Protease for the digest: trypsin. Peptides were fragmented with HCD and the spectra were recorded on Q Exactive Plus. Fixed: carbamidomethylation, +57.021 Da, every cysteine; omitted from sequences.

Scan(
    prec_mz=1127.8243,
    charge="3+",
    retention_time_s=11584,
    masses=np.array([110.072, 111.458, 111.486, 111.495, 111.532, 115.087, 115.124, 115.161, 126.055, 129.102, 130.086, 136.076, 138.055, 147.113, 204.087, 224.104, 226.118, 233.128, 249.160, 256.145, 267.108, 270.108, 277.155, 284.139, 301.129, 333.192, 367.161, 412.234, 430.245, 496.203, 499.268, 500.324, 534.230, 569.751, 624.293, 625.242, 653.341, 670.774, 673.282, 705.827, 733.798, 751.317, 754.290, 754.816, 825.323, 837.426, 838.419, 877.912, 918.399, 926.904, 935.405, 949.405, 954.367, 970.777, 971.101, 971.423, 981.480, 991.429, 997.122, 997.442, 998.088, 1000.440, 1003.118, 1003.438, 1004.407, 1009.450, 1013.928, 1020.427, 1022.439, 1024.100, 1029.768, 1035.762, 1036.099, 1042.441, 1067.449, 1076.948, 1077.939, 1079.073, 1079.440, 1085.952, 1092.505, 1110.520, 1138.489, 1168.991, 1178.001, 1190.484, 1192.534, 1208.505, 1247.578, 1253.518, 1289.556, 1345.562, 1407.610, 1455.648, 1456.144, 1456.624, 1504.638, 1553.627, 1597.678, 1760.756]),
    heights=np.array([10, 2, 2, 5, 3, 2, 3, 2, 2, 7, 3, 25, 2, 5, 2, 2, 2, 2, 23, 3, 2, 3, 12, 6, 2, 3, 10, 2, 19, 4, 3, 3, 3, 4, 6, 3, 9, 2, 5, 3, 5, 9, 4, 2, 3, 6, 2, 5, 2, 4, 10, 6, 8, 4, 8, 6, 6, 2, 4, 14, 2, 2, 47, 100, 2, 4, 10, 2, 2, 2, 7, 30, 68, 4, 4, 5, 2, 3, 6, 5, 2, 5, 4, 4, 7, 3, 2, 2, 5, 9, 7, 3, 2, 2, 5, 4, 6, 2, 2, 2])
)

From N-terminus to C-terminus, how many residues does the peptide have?
Number of residues: 31.

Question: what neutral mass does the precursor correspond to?
In daltons, 3380.451, from (m/z − 1.00728) × 3.

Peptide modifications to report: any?
Yes. What should be reported: phosphorylation on S28.

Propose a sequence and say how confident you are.
1. LYPPGDEEEAELADSSGLYHEGSPSPGS[Phospho]PWK: very high, 98%

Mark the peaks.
{"110.07": "immonium H", "129.10": "y1-H2O", "130.09": "y1-NH3", "136.08": "immonium Y", "147.11": "y1", "249.16": "a2", "270.11": "int PGD", "277.16": "b2", "333.19": "y2", "367.16": "y6-H2O 2+", "412.23": "y3-H2O", "430.25": "y3", "496.20": "int PPGDE", "499.27": "y4-H3PO4", "624.29": "y12-H3PO4 2+", "653.34": "y6-H3PO4", "673.28": "y12 2+", "705.83": "y13-H3PO4 2+", "751.32": "y6", "754.82": "y13 2+", "837.43": "y8-H3PO4", "877.91": "y17-H3PO4 2+", "918.40": "y17-NH3 2+", "926.90": "y17 2+", "935.41": "y8", "981.48": "y10-H3PO4", "1022.44": "y9", "1079.44": "y10", "1110.52": "y11-H3PO4", "1190.48": "y11-H2O", "1208.51": "y11", "1247.58": "y12-H3PO4", "1345.56": "y12", "1455.65": "y28-H3PO4 2+", "1456.14": "y28-H3PO4 2+ 13C", "1504.64": "y28 2+", "1760.76": "b17"}

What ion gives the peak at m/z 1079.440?
The peak at m/z 1079.440 is assigned to y10, which represents the last 10 residues (GSPSPGSPWK), charge 1+.

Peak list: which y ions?
y1, y2, y3, y6, y8, y9, y10, y11, y12, y13, y17 and y28.

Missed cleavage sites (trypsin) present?
The peptide contains none.

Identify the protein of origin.
NFATC2-interacting protein (NFATC2IP, Q8NCF5), residues 146 to 176.